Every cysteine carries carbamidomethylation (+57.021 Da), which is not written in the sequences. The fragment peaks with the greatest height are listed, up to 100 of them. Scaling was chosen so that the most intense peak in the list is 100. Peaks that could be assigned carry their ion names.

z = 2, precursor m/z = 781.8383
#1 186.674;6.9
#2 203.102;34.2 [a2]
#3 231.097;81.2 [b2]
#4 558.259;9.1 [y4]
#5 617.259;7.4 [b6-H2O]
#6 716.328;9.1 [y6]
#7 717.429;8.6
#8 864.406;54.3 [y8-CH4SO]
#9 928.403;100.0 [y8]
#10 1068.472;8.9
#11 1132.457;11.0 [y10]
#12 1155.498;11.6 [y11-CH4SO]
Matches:
1) TELSGM[+15.9949]PDSATM[+15.9949]YK (good)
Modified residues: oxidation on M6 and oxidation on M12
Elemental formula: C64H103N15O26S2
Monoisotopic mass: 1561.6640 Da
Error: -1.3 ppm
Explained intensity: 93%
Bond coverage: 5 of 13
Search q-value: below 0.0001
Observed mass: 1561.662 Da
Order taken from the database: T1-E2, L3-S4, G5-M6, P7-D8, S9-A10, T11-K14

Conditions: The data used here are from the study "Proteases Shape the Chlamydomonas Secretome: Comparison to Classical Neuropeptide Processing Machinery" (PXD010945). The analysed material came from Chlamydomonas reinhardtii. Enzyme: trypsin. Acquisition instrument: Orbitrap Fusion.